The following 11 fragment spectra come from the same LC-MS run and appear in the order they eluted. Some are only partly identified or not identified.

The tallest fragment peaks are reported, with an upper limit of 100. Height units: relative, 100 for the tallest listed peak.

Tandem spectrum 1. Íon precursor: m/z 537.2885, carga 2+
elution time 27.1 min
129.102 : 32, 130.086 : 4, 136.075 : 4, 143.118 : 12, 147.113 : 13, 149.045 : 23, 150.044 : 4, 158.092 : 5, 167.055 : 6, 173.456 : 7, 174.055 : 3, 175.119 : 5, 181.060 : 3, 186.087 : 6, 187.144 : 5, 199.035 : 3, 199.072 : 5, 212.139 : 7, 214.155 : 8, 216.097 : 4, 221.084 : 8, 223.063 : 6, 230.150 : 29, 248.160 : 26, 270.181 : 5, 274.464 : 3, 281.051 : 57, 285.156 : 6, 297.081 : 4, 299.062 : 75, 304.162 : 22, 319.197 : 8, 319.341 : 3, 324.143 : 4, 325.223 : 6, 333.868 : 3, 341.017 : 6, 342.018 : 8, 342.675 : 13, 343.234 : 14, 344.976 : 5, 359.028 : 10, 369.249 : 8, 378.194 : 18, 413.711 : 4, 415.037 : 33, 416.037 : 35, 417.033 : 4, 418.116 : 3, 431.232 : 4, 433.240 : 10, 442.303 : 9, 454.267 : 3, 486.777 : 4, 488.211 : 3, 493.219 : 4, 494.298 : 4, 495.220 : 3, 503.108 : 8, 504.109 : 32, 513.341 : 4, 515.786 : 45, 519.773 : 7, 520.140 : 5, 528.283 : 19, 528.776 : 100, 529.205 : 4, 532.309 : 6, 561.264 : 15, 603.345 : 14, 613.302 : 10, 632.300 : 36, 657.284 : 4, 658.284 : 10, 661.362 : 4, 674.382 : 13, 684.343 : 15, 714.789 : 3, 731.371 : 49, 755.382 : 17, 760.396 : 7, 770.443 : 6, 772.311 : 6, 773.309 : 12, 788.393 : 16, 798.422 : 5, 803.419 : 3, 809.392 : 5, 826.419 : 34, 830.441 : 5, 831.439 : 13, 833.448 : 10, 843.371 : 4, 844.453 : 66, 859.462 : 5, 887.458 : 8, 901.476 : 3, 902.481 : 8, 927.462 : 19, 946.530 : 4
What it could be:
- [Carbamyl]-RAEAAAAAATK, 75%
What each peak is:
147.113  y1 +K
248.160  y2 +T
319.197  y3 +A
532.309  y6 +AAA
603.345  y7 +A
674.382  y8 +A
803.419  y9 +E
613.302  b6
684.343  b7 +A
342.675  b7 2+
755.382  b8 +A
378.194  b8 2+
826.419  b9 +A
413.711  b9 2+
927.462  b10 +T
129.102  y1-H2O
130.086  y1-NH3
230.150  y2-H2O
809.392  b9-NH3
798.422  a9
528.283  prec-H2O 2+
528.776  prec-NH3 2+
285.156  internal AAAA

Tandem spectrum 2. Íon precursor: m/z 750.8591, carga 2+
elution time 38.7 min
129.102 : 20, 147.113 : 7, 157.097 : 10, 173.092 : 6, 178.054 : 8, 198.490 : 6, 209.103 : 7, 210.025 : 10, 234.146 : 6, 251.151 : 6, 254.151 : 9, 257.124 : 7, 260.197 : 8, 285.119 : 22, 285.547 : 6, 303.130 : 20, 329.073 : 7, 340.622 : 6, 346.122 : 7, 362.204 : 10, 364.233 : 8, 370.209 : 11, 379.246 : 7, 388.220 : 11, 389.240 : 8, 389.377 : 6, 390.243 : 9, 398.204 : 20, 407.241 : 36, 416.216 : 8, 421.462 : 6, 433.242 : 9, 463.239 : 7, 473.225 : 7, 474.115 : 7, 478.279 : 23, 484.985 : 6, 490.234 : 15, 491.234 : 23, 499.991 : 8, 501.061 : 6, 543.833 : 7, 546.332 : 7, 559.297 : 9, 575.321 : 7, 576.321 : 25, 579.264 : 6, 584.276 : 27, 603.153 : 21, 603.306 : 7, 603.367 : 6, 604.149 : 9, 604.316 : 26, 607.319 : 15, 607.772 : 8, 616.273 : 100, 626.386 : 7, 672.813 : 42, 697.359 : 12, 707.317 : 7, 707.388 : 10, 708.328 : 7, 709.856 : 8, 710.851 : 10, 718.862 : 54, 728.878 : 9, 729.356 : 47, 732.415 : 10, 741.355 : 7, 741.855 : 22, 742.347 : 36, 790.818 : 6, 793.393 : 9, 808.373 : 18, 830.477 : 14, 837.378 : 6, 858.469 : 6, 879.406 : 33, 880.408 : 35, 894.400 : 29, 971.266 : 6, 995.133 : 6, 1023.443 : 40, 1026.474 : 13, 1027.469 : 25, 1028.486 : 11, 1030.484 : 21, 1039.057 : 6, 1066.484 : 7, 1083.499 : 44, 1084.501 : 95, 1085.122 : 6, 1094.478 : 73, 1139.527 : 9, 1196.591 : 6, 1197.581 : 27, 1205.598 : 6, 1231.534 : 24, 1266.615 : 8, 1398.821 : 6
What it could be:
- [Carbamyl]-IIHAEGEM[Oxidation]QASQK, 85%
Species: Dehalococcoides mccartyi
What each peak is:
147.113  y1 +K
362.204  y3 +SQ
433.242  y4 +A
708.328  y6 +M[Oxidation]Q
837.378  y7 +E
894.400  y8 +G
1023.443  y9 +E
1094.478  y10 +A
1231.534  y11 +H
616.273  y11 2+
672.813  y12 2+ +I
157.097  b1 +[Carbamyl]-I
407.241  b3 +IH
478.279  b4 +A
607.319  b5 +E
793.393  b7 +GE
1139.527  b10 +M[Oxidation]QA
416.216  y4-NH3
1030.484  y10-CH4SO
584.276  y11-CH4SO 2+
129.102  a1
379.246  a3
718.862  prec-CH4SO 2+
741.855  prec-H2O 2+
742.347  prec-NH3 2+

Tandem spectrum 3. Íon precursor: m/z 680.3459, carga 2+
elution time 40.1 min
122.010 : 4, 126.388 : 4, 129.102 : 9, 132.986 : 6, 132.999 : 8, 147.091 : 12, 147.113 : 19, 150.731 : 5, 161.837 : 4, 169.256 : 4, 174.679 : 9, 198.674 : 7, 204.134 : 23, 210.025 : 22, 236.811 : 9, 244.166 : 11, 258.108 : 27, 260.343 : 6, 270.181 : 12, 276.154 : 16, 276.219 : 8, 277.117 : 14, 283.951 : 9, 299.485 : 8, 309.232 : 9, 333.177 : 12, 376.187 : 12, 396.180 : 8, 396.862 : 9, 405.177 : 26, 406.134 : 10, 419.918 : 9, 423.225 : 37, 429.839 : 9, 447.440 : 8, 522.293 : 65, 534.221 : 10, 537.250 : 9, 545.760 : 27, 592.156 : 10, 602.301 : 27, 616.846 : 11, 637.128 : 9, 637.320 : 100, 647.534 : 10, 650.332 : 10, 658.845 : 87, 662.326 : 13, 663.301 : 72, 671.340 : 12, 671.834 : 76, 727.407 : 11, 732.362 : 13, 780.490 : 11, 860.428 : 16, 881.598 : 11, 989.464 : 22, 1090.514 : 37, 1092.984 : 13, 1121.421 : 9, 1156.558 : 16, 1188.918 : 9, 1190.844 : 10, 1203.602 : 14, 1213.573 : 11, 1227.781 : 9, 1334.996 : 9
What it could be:
- [Carbamyl]-LLTEQNREEGK, 80%
What each peak is:
147.113  y1 +K
204.134  y2 +G
333.177  y3 +E
732.362  y6 +NRE
860.428  y7 +Q
989.464  y8 +E
1090.514  y9 +T
545.760  y9 2+
1203.602  y10 +L
602.301  y10 2+
270.181  b2 +[Carbamyl]-LL
1156.558  b9
1213.573  b10 +G
537.250  y9-NH3 2+
129.102  a1
671.340  prec-H2O 2+
671.834  prec-NH3 2+

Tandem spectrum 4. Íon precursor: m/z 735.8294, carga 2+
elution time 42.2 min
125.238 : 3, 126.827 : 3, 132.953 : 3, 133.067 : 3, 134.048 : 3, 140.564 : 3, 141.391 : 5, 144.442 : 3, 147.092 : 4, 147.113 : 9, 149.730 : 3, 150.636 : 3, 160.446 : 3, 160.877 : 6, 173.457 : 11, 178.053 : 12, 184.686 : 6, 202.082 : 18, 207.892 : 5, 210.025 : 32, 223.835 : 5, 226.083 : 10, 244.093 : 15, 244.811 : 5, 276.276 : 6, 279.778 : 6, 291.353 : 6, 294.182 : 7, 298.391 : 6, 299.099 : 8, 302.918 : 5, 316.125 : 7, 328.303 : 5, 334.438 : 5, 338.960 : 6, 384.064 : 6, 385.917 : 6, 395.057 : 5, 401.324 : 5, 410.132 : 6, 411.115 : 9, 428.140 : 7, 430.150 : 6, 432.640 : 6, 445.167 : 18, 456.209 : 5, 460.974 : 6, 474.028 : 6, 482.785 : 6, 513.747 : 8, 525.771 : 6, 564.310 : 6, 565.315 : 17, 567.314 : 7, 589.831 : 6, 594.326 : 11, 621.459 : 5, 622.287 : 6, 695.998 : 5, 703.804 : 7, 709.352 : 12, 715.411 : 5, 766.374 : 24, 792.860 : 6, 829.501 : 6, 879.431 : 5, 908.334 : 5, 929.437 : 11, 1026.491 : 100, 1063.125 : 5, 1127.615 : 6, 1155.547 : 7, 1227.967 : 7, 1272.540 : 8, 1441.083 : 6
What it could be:
- SNNEPYGN[Deamidated]GYNLK, 98%
Species: Dehalococcoides mccartyi
What each peak is:
147.113  y1 +K
594.326  y5
709.352  y6 +N[Deamidated]
766.374  y7 +G
929.437  y8 +Y
1026.491  y9 +P
513.747  y9 2+
202.082  b2 +SN
316.125  b3 +N
445.167  b4 +E
299.099  b3-NH3
428.140  b4-NH3

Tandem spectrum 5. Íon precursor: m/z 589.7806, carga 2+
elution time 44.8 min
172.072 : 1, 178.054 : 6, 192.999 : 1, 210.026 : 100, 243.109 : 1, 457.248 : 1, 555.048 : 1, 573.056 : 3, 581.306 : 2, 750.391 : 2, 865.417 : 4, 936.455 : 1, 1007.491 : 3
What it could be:
- [Carbamyl]-QAADGGNFTVR, 40%
What each peak is:
750.391  y7
865.417  y8 +D
936.455  y9 +A
1007.491  y10 +A
172.072  b1 +[Carbamyl]-Q
243.109  b2 +A

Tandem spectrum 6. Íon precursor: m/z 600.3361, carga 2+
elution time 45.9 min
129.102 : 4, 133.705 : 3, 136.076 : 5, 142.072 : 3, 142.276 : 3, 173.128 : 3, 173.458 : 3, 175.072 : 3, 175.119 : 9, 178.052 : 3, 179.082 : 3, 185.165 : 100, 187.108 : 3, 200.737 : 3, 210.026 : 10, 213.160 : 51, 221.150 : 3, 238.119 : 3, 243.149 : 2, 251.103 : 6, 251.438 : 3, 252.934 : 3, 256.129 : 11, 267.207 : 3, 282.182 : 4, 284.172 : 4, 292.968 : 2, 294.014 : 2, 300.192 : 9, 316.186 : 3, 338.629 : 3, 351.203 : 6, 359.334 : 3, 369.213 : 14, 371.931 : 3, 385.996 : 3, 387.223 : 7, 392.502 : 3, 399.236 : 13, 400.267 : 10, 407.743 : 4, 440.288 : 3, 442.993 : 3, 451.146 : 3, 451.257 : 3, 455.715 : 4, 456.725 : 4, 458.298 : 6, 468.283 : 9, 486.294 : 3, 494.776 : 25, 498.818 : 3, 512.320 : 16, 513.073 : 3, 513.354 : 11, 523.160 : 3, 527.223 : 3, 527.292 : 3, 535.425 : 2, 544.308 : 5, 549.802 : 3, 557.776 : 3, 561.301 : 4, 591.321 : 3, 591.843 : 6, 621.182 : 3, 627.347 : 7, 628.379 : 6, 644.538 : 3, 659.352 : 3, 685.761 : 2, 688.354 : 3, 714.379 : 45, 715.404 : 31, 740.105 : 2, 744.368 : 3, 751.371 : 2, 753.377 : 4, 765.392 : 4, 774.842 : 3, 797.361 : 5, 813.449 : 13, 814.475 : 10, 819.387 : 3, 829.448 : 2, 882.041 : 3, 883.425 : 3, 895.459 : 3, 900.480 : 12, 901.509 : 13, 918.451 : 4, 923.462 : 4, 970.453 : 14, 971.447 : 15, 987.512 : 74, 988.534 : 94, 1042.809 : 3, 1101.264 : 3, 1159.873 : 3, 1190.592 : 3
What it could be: no confident match

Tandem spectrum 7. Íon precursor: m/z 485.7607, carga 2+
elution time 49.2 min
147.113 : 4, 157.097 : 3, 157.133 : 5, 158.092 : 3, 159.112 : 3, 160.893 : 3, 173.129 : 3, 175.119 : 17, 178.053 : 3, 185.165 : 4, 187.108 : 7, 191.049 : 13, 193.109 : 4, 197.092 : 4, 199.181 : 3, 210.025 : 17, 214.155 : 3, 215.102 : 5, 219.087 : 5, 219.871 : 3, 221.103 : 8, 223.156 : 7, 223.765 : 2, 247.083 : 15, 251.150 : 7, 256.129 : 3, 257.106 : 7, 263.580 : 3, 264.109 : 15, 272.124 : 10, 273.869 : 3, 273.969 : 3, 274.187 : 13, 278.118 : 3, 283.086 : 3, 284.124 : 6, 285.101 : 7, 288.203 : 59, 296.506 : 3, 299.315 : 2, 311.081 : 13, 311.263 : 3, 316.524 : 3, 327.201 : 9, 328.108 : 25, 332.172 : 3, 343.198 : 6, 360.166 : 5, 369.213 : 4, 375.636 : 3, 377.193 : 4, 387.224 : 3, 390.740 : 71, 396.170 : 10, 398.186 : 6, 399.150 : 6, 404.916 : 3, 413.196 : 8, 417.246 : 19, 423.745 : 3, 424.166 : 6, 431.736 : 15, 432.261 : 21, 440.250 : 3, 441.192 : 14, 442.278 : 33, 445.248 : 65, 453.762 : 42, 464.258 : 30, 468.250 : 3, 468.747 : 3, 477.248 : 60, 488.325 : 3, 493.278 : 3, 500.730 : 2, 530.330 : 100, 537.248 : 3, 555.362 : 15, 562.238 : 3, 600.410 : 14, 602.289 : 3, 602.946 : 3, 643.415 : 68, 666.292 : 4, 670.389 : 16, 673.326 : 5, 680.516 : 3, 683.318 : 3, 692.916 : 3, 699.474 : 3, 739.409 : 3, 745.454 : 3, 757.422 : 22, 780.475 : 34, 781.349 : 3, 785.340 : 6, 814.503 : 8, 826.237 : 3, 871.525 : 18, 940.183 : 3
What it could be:
- [Carbamyl]-M[Oxidation]HIIELR, 90%
Species: Dehalococcoides mccartyi
What each peak is:
175.119  y1 +R
288.203  y2 +L
417.246  y3 +E
530.330  y4 +I
643.415  y5 +I
780.475  y6 +H
390.740  y6 2+
191.049  b1 +[Carbamyl]-M[Oxidation]
328.108  b2 +H
441.192  b3 +I
683.318  b5 +IE
158.092  y1-NH3
264.109  b2-CH4SO
377.193  b3-CH4SO
413.196  a3
453.762  prec-CH4SO 2+
477.248  prec-NH3 2+
223.156  internal HI-CO
251.150  internal HI
493.278  internal HIIE

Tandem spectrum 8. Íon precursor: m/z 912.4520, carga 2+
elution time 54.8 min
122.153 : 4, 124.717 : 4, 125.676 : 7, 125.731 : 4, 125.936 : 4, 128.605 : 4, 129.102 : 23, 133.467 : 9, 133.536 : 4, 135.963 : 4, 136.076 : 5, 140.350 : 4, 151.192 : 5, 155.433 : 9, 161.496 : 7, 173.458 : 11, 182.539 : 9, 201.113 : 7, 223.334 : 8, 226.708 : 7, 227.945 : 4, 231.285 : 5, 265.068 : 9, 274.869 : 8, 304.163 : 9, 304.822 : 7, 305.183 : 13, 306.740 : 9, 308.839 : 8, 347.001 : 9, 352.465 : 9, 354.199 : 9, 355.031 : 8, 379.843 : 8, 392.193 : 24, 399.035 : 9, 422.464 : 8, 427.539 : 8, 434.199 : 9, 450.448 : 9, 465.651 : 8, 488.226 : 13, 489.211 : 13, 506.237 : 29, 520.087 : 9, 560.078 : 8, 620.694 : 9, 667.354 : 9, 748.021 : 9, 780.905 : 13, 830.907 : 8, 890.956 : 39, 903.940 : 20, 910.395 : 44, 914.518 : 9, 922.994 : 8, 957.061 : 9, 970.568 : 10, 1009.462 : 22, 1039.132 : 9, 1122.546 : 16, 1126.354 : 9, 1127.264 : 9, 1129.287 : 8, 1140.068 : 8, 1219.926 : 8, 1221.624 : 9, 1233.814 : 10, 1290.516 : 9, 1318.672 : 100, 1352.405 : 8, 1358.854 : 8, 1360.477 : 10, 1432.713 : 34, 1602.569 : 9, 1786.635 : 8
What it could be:
- [Carbamyl]-GYKNPVLVSSC[Carbamidomethyl]DGVGTK, 85%
Species: Dehalococcoides mccartyi
What each peak is:
305.183  y3 +GTK
910.395  y9
1009.462  y10 +V
1122.546  y11 +L
1221.624  y12 +V
1318.672  y13 +P
1432.713  y14 +N
780.905  y15 2+ +K
392.193  b3 +[Carbamyl]-GYK
506.237  b4 +N
914.518  b8
129.102  y1-H2O
488.226  b4-H2O
489.211  b4-NH3
903.940  prec-NH3 2+
136.076  Y immonium

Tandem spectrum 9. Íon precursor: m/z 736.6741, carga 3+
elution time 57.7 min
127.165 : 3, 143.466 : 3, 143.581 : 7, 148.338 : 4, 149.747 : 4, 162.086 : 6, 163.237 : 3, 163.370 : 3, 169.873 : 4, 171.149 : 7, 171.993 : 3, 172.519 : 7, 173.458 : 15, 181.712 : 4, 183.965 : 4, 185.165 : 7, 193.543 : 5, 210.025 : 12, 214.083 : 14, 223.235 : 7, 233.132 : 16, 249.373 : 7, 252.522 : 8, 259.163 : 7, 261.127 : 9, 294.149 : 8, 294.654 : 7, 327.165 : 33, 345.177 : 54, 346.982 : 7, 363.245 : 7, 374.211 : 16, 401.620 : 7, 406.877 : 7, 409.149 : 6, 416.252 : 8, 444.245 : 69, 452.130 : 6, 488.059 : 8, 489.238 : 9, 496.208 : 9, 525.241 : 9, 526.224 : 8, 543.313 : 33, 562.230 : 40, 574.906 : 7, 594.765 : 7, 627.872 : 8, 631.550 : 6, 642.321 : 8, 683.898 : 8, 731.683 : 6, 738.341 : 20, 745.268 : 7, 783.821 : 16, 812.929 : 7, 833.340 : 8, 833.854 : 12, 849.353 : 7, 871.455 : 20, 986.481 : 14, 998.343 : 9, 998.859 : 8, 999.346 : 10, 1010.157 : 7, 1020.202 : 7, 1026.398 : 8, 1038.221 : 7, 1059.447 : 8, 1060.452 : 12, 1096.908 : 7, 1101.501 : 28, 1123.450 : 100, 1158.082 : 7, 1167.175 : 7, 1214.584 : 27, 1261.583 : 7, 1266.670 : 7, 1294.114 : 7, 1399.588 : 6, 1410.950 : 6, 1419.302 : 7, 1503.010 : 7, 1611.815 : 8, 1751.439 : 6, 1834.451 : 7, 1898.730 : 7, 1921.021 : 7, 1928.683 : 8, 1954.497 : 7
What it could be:
- [Carbamyl]-TSLVVVGNGSQPC[Carbamidomethyl]QQNSDM[Oxidation]K, 40%
What each peak is:
294.149  y2 +M[Oxidation]K
496.208  y4 +SD
1026.398  y8
1123.450  y9 +P
562.230  y9 2+
783.821  y14 2+
345.177  b3 +[Carbamyl]-TSL
444.245  b4 +V
543.313  b5 +V
1059.447  y9-CH4SO
214.083  b2-H2O
327.165  b3-H2O
416.252  a4

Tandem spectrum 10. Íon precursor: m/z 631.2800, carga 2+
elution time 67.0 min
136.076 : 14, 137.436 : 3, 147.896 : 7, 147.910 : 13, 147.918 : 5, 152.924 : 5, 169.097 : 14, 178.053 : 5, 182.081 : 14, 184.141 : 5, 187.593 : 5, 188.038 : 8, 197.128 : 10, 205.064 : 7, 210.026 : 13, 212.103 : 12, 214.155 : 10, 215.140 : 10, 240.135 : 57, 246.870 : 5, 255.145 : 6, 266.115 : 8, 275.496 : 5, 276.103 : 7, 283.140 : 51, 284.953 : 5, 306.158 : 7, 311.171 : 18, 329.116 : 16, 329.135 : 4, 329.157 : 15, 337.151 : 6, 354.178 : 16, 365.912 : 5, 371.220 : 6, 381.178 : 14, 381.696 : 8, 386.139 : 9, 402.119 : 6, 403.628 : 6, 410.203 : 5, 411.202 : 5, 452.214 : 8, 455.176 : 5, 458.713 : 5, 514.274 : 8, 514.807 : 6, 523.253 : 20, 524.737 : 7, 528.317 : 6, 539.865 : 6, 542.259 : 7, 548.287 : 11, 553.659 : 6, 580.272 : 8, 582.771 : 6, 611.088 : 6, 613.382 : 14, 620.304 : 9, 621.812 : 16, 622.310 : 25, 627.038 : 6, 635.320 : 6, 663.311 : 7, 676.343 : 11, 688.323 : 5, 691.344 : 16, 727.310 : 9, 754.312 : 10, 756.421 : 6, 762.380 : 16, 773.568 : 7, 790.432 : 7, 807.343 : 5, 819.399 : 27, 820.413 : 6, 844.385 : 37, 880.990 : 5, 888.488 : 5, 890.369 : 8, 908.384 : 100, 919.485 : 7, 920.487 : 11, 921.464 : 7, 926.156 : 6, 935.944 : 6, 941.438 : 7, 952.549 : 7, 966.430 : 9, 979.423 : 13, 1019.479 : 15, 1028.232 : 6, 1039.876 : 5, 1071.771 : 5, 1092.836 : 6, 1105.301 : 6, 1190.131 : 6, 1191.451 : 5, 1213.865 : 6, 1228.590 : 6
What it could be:
- [Carbamyl]-APAAPGPEAAGM[Oxidation]Y, 80%
What each peak is:
182.081  y1 +Y
329.116  y2 +M[Oxidation]
386.139  y3 +G
754.312  y7
908.384  y9 +PG
979.423  y10 +A
212.103  b2 +[Carbamyl]-AP
283.140  b3 +A
354.178  b4 +A
844.385  y9-CH4SO
890.369  y9-H2O
255.145  a3
240.135  internal PAA
276.103  internal AGM[Oxidation]
381.178  internal PGPE
452.214  internal PGPEA
523.253  internal PGPEAA
136.076  Y immonium

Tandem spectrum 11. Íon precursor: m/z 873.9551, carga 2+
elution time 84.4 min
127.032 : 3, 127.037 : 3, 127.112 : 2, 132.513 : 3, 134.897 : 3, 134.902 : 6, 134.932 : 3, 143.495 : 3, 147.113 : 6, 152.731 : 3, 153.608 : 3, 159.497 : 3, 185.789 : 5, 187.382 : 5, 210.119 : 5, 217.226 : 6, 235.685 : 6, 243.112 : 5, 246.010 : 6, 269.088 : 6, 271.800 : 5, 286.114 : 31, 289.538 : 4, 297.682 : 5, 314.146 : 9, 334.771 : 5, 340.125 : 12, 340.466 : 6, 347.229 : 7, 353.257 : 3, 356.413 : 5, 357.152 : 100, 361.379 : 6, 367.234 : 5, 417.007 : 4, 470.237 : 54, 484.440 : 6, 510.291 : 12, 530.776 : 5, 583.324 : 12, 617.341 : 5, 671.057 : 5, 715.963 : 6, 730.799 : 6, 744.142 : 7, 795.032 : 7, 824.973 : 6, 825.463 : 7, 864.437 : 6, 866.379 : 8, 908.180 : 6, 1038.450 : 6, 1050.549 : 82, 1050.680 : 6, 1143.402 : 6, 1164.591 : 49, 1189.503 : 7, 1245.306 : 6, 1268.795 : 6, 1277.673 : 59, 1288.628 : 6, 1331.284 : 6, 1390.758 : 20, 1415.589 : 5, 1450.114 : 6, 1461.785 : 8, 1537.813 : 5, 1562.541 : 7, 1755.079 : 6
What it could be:
- [Carbamyl]-NQAILNPENTVYSIK, 90%
Species: Dehalococcoides mccartyi
What each peak is:
147.113  y1 +K
347.229  y3 +SI
510.291  y4 +Y
1050.549  y9
1164.591  y10 +N
1277.673  y11 +L
1390.758  y12 +I
1461.785  y13 +A
286.114  b2 +[Carbamyl]-NQ
357.152  b3 +A
470.237  b4 +I
583.324  b5 +L
269.088  b2-NH3
340.125  b3-NH3

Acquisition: In terms of species, the sample is from Dehalococcoides mccartyi CBDB1. Sample details: strain: CBDB1; material: cells; medium: carbonate-buffered synthetic medium with acetate, hydrogen and 1,2,3-trichlorobenzene. Peptides were produced with trypsin as the protease.